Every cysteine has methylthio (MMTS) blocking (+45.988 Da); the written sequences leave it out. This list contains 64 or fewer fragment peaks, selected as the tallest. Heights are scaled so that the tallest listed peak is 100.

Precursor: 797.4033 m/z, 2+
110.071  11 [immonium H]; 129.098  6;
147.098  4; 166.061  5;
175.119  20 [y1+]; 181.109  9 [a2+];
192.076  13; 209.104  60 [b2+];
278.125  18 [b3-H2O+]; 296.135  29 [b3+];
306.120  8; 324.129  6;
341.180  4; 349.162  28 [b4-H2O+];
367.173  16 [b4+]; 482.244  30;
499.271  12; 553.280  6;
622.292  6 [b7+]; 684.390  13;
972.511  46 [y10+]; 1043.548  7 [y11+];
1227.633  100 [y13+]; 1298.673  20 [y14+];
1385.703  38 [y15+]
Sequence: AHSAPSAPSSAPSTLGR (probable, 90%)
Modifications: none
Theoretical neutral mass: 1592.7907 Da
Precursor error: +0.9 ppm
Explained intensity: 79%
Cleavages seen: 6 of 16
Source protein: Perilipin 1 (PLIN1, A0A8V0ZMJ0)
Species: Gallus gallus

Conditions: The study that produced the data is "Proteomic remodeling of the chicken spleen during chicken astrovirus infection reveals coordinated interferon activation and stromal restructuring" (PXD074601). Sample source (organism): Gallus gallus. The sample: strain: specific-pathogen-free White Leghorn; material: spleen; time: 4 days post-infection. The enzyme used for digestion was trypsin. Data were collected on Q Exactive.